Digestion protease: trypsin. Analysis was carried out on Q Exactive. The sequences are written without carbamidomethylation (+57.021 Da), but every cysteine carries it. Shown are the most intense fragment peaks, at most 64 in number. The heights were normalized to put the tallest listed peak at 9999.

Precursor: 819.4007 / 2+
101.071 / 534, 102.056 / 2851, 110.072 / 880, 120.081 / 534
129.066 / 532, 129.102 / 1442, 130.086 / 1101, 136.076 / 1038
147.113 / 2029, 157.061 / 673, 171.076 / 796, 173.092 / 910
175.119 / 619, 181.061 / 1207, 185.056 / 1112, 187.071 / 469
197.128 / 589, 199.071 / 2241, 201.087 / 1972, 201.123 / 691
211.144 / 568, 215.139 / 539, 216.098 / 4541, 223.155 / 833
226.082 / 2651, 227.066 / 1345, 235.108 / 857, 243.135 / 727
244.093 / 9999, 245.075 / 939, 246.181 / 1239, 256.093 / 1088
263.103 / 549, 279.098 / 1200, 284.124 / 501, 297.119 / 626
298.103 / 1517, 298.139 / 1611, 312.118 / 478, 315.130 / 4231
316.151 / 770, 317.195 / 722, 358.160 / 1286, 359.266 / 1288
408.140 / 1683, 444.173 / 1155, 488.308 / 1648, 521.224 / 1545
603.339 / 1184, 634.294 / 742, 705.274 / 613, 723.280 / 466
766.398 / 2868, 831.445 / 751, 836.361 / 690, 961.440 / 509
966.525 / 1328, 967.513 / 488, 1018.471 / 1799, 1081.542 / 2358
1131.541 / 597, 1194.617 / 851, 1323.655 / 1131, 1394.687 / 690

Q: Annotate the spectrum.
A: y(1) +K at 147.113, y(2) +V at 246.181, y(3) +L at 359.266, y(4) +E at 488.308, y(5) +D at 603.339, y(6) +Y at 766.398, y(9) +DSI at 1081.542, y(10) +L at 1194.617, b(2) +NE at 244.093, b(3) +A at 315.130, b(4) +E at 444.173, y(1)-H2O at 129.102, y(1)-NH3 at 130.086, b(2)-H2O at 226.082, b(2)-NH3 at 227.066, b(3)-H2O at 297.119, b(3)-NH3 at 298.103, a(2) at 216.098, internal-EA-CO at 173.092, internal-EA at 201.087, internal-SI at 201.123, internal-EL-CO at 215.139, internal-EL at 243.135, internal-DE at 245.075, internal-YD at 279.098, internal-LDS-H2O at 298.139, internal-LDS at 316.151, internal-ELD at 358.160, internal-YDE at 408.140, internal-IYDE at 521.224, Imm-E at 102.056, Imm-Y at 136.076

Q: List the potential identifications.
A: NEAELDSIYDELVK
ID confidence: confident

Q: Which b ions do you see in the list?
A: b2, b3 and b4.

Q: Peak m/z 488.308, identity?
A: Identity of m/z 488.308: y(4) - the last 4 residues (ELVK), charge 1+.

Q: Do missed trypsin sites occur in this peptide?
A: It has none.